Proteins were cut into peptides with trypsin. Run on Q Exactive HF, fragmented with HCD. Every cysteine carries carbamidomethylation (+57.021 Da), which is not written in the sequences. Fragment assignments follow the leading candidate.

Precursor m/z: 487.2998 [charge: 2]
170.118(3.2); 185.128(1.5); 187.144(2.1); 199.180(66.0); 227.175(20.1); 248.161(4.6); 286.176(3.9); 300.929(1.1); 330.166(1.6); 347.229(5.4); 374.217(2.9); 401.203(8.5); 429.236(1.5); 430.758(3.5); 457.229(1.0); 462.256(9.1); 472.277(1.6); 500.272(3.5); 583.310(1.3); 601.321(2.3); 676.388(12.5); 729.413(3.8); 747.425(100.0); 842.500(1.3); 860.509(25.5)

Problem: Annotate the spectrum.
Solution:
ion	m/z
internal LA	185.128
a2	199.180
b2	227.175
y2	248.161
internal AK[hydroxyisobutyryl]	286.176
internal K[hydroxyisobutyryl]D	330.166
y3	347.229
y6 2+	374.217
internal AK[hydroxyisobutyryl]D	401.203
internal K[hydroxyisobutyryl]DV	429.236
y7 2+	430.758
y4	462.256
internal AK[hydroxyisobutyryl]DV	500.272
y5	676.388
y6-H2O	729.413
y6	747.425
y7-H2O	842.500
y7	860.509

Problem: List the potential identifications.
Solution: LLAK[hydroxyisobutyryl]DVTK
Posterior probability: 90%